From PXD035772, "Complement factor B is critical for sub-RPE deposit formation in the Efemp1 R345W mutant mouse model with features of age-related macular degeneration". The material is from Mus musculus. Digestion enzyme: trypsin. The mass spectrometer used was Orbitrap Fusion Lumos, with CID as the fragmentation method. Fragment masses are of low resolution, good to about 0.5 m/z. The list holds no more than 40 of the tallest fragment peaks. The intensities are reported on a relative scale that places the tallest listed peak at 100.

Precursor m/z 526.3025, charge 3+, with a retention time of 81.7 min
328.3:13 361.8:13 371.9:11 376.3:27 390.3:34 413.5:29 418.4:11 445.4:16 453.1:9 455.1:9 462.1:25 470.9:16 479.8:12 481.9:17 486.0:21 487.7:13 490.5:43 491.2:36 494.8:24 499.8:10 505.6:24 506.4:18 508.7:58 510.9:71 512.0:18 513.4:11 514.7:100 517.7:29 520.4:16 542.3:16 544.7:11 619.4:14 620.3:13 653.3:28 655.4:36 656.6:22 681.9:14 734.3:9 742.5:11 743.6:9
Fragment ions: 376.3: y1, 490.5: y2, 619.4: y3, 734.3: y4, 418.4: y5++, 542.3: b3, 655.4: b4, 742.5: b5, 371.9: b5++, 479.8: b7++
Putative peptide: [TMT6plex]-AQIISTDENK[TMT6plex]
Assignment confidence: near certain
Mods: a TMT 6/10/11-plex tag on the N-terminus and a TMT 6/10/11-plex tag on K10; Monoisotopic mass: 1575.8874 Da; Mass error: -1.1 ppm; Measured neutral mass: 1575.886 Da; Order not fixed by the main ion series: A1-I3